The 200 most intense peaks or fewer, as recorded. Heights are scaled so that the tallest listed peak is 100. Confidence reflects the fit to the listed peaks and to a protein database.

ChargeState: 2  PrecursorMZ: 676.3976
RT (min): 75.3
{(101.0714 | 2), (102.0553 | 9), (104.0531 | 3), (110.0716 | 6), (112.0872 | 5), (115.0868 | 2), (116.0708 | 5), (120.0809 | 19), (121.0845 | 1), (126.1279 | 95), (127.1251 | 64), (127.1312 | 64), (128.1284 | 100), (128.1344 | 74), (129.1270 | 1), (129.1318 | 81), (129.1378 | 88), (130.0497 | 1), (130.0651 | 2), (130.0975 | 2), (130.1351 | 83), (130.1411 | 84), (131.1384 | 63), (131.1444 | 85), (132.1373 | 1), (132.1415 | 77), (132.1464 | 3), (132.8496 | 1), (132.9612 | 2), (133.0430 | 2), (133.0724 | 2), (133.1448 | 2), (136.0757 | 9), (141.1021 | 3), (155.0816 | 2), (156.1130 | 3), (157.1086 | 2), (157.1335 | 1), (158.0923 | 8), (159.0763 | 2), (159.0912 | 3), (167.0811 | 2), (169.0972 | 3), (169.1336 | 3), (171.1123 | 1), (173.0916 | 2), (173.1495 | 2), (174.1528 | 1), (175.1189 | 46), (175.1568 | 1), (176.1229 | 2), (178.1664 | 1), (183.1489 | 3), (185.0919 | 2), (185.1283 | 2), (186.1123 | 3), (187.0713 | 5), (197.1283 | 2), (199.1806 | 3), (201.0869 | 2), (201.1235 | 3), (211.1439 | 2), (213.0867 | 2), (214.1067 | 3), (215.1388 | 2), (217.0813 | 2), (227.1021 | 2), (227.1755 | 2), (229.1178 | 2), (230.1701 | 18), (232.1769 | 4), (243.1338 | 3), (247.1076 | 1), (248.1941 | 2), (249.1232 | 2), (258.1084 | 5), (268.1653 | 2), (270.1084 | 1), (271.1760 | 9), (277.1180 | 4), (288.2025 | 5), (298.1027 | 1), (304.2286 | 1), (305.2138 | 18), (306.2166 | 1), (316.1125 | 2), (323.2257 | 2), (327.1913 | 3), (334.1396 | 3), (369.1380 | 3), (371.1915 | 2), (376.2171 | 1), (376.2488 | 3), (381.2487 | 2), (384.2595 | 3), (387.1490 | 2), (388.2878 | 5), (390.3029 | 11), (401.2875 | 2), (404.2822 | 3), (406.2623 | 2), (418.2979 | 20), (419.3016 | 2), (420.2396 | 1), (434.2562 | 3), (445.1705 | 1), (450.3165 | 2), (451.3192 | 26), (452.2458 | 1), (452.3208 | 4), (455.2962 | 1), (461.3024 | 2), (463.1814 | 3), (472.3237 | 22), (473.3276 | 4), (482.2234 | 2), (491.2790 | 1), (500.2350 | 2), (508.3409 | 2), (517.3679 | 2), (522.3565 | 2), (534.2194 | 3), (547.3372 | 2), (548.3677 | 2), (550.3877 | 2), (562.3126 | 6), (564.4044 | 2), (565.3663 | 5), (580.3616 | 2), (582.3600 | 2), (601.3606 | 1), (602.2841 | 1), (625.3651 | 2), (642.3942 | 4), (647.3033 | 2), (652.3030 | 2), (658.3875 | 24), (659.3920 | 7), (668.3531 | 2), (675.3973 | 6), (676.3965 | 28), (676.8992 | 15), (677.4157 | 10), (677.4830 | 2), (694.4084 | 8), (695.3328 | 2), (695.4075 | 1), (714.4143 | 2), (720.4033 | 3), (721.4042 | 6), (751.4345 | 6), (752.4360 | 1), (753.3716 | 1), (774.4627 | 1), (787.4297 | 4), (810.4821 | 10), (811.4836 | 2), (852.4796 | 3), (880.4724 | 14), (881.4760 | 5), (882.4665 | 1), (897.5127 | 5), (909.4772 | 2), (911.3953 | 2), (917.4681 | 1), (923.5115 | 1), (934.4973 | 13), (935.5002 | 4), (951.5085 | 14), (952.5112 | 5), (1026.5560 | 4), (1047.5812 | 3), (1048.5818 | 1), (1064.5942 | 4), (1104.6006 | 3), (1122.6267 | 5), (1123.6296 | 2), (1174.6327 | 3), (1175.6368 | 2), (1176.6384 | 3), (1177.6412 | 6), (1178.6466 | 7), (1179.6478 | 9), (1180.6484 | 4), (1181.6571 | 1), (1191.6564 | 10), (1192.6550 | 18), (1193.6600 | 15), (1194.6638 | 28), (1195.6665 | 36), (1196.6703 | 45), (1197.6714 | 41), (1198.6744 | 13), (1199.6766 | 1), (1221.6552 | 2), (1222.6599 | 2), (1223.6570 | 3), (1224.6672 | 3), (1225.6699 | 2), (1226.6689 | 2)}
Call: [TMTpro]-IFEGEALLR
Posterior probability: 99%
Not ruled out: nothing close
Molecular formula: C56[13C]7H103N13[15N]2O17
Error: -1.9 ppm
Bond coverage: 8 of 8
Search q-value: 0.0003
Order not fixed by the main ion series: none
Fragment matches: 102.0553: immonium E; 112.0872: immonium R-NH3; 120.0809: immonium F; 121.0845: immonium F isotope; 126.1279: reporter; 127.1251: reporter; 127.1312: reporter; 128.1284: reporter; 128.1344: reporter; 129.1270: reporter; 129.1318: reporter; 129.1378: reporter; 130.1351: reporter; 130.1411: reporter; 131.1384: reporter; 131.1444: reporter; 132.1373: reporter; 132.1415: reporter; 132.1464: reporter; 133.1448: reporter; 157.1086: y(1)-H2O; 158.0923: y(1)-NH3; 175.1189: y(1); 176.1229: y(1) isotope; 258.1084: internal GEA; 271.1760: y(2)-NH3; 288.2025: y(2); 298.1027: internal EGE-H2O; 305.2138: cleaved tag; 306.2166: cleaved tag isotope; 316.1125: internal EGE; 334.1396: internal FEG; 371.1915: internal GEAL; 384.2595: y(3)-NH3; 387.1490: internal EGEA; 390.3029: a(1); 401.2875: y(3); 418.2979: b(1); 419.3016: b(1) isotope; 455.2962: y(4)-NH3; 463.1814: internal FEGE; 472.3237: y(4); 473.3276: y(4) isotope; 565.3663: b(2); 601.3606: y(5); 658.3875: y(6); 659.3920: y(6) isotope; 676.3965: p(2+); 676.8992: p(2+) isotope; 694.4084: b(3); 695.4075: b(3) isotope; 751.4345: b(4); 752.4360: b(4) isotope; 787.4297: y(7); 852.4796: a(5); 880.4724: b(5); 881.4760: b(5) isotope; 917.4681: y(8)-NH3; 923.5115: a(6); 934.4973: y(8); 935.5002: y(8) isotope; 951.5085: b(6); 952.5112: b(6) isotope; 1064.5942: b(7)

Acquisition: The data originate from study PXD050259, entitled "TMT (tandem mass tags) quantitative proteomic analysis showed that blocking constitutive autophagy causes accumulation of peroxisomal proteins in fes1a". The sample was sourced from Arabidopsis thaliana. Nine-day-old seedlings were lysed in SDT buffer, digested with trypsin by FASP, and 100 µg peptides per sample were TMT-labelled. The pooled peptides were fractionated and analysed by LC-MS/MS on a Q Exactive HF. Sample details: material: seedlings; medium: MS solid medium. Proteins were digested with trypsin. Tandem mass spectra were obtained on Q Exactive HF by means of HCD fragmentation.